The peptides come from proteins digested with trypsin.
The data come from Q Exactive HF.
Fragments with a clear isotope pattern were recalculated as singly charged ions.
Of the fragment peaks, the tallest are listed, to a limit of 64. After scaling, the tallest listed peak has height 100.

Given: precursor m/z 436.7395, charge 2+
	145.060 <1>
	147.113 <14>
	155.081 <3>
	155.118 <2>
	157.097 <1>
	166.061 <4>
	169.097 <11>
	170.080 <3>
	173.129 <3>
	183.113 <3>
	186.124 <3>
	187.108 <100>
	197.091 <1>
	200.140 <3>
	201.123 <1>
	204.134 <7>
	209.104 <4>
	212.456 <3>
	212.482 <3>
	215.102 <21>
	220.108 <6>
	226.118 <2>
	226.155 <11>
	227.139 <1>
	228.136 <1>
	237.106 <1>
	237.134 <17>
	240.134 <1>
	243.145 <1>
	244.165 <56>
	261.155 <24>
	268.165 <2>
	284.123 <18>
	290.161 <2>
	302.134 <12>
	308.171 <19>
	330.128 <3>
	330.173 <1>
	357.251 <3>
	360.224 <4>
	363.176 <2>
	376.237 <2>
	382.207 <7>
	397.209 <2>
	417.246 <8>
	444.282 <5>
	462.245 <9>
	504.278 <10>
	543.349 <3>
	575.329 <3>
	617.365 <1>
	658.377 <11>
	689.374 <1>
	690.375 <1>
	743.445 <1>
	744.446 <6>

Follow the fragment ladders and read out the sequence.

The precursor is at m/z 436.7395, its charge is 2+, and its neutral mass is 871.464 Da.

y series read C-terminus first; origin at water plus a proton (19.018):
y1 147.113: +128.095 = K
y2 244.165: +97.052 = P
y3 357.251: +113.086 = L/I
y4 444.282: +87.031 = S
y5 543.349: +99.067 = V
y6 658.377: +115.028 = D
Interval from the last y ion to the full peptide (MH+): 214.09 = tentatively D + V, order unknown

b ions: N-terminus first, starting mass one proton (1.007):
b2 215.102: +214.095 = tentatively D + V, order unknown
b3 330.128: +115.026 = D

From these steps alone: <gap 214.095>DVSLPK. Mass does not tell L from I, so L stands for either.

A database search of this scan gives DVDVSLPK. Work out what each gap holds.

214.095: DV, 214.095 by calculation
The whole peptide comes to 871.465 Da, against 871.464 measured.

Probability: 99%
Peaks accounted for: 147.113 [y1 +K]; 244.165 [y2 +P]; 357.251 [y3 +L]; 444.282 [y4 +S]; 543.349 [y5 +V]; 658.377 [y6 +D]; 215.102 [b2 +DV]; 330.128 [b3 +D]; 226.155 [y2-18]; 227.139 [y2-17]; 197.091 [b2-18]; 187.108 [a2]; 302.134 [a3]; 173.129 [int. SL-28]; 183.113 [int. SL-18]; 201.123 [int. SL]